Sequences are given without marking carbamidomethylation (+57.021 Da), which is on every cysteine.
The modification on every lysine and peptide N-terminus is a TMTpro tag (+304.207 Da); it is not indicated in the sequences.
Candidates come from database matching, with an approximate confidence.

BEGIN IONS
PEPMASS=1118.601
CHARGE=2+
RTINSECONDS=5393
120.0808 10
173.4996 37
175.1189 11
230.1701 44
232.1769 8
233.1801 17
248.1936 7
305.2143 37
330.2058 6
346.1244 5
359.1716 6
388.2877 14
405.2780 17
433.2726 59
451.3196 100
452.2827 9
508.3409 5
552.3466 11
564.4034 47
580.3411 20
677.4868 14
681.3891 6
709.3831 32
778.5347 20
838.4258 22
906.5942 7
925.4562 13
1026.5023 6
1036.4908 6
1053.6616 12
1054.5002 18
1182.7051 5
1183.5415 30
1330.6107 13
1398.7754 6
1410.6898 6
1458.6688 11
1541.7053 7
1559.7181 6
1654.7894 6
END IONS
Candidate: QFEESEEFQTLLK (confident, 99%)
Mods: only the fixed ones; Calculated mass: 2235.1920 Da; Intensity explained: 76%; Bonds covered: 12 of 12; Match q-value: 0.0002; Protein's organism: Rattus norvegicus; Precursor neutral mass: 2235.187 Da
Peak identities: y1 451.3196, y2 564.4034, y3 677.4868, y4 778.5347, y5 906.5942, y6 1053.6616, y7 1182.7051, y9 1398.7754, b1 433.2726, b2 580.3411, b3 709.3831, b4 838.4258, b5 925.4562, b6 1054.5002, b7 1183.5415, b8 1330.6107, b9 1458.6688, b10 1559.7181, b6-H2O 1036.4908, b10-H2O 1541.7053, b11-H2O 1654.7894, a1 405.2780, a2 552.3466, a3 681.3891, a6 1026.5023, int(EES) 346.1244, imm(F) 120.0808, intact tag 305.2143

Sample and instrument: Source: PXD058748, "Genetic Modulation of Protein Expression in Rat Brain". The sample was prepared from Rattus norvegicus. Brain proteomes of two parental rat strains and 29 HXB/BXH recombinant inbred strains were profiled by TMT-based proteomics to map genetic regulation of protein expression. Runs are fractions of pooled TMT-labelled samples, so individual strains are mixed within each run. Experimental condition: material: whole brain. Cleaved with trypsin. The spectra come from Orbitrap Fusion, and fragmentation was by HCD.